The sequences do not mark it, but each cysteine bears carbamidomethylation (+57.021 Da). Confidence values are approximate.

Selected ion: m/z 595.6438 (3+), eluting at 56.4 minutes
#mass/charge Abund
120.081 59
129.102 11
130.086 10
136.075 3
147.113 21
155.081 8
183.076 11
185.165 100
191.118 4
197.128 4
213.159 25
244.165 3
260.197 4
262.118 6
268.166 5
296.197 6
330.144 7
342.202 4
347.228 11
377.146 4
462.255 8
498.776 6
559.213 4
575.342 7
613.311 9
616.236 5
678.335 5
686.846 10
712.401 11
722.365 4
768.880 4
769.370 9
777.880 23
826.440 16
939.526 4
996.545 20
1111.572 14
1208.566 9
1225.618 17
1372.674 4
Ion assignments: y1 (147.113) | y2 (260.197) | y3 (347.228) | y4 (462.255) | y5 (575.342) | y6 (712.401) | y7 (826.440) | y8 (939.526) | y9 (996.545) | y9(2+) (498.776) | y10 (1111.572) | y11 (1225.618) | y11(2+) (613.311) | y12 (1372.674) | y12(2+) (686.846) | y13(2+) (722.365) | b2 (213.159) | b3 (342.202) | y1-H2O (129.102) | y1-NH3 (130.086) | y12-NH3(2+) (678.335) | y14-H2O(2+) (777.880) | a2 (185.165) | int. FN (262.118) | int. FND (377.146) | immonium F (120.081)
Matches:
#1 VIT[+27.9949]AFNDGLNHLDSLK: 85%
Modified residues: formylation on T3; Elemental formula: C79H125N21O26; Order taken from the database: V1-I2

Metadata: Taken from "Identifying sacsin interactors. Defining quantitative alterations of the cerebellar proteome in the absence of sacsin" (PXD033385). Species in the dataset: Homo sapiens and Mus musculus. The study asks what sacsin, the protein lost in the neurodegenerative ataxia ARSACS, does in neurons. Endogenous sacsin was immunoprecipitated from SH-SY5Y cells differentiated into neurons, with SACS knockout cells as the negative control, to find its interactors. Label-free proteomics compared cerebella of 5-month-old Sacs knockout and wild-type mice (3 each, each injected twice). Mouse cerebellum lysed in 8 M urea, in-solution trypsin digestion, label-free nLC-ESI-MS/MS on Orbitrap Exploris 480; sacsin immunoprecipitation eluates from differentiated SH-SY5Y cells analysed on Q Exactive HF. The sample: strain: C57BL/6; material: cerebellum; genotype: wild type; extract: whole tissue lysate (8 M urea); method: Orbitrap Exploris 480. Protease for the digest: trypsin. The method of fragmentation was HCD.